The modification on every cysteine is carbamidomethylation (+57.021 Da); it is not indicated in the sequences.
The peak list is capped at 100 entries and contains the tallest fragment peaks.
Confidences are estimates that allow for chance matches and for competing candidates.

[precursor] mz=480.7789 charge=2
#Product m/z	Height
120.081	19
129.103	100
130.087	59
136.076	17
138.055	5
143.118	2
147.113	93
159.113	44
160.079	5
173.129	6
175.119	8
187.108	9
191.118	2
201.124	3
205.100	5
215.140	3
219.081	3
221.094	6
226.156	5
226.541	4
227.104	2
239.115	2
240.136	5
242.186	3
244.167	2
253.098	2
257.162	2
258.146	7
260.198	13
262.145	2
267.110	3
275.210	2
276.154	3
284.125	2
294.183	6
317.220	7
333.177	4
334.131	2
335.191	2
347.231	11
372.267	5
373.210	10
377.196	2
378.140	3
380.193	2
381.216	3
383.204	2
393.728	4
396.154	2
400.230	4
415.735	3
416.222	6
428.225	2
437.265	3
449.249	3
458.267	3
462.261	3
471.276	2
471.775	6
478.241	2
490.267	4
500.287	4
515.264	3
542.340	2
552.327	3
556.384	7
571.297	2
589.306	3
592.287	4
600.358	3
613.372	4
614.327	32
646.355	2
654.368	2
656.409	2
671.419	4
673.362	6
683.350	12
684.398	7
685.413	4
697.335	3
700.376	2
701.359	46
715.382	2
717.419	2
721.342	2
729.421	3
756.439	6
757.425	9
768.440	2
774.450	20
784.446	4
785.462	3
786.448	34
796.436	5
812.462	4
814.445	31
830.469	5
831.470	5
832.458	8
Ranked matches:
- SVGRVDSLK	very strong
Precursor mass error: +3.4 ppm; Share of listed intensity explained: 66%; Backbone bonds with an ion: 7 of 8; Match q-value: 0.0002; Protein match: Glutamine--fructose-6-phosphate aminotransferase [isomerizing] (glmS, H9UCB6); Location: 47-55; Neutral mass: 959.543 Da
Explained peaks: y1-H2O (129.10); y1-NH3 (130.09); y1 (147.11); a2 (159.11); internal SL-CO (173.13); b2 (187.11); internal SL (201.12); y2-H2O (242.19); y2 (260.20); y3 (347.23); b4-NH3 (383.20); b4 (400.23); internal GRVD (428.23); y8++ (437.27); y4 (462.26); precursor-H2O++ (471.78); b6 (614.33); a7 (673.36); b7-H2O (683.35); b7 (701.36); y7-H2O (756.44); y7-NH3 (757.43); y7 (774.45); a8 (786.45); b8-H2O (796.44); b8 (814.45)

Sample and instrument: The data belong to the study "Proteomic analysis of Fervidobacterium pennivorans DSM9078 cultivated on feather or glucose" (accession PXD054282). The biological source of the sample is Fervidobacterium pennivorans DSM 9078. Experimental condition: strain: DSM 9078; genome: CP003260. Proteolytic enzyme: trypsin. Instrument = Orbitrap Exploris 480.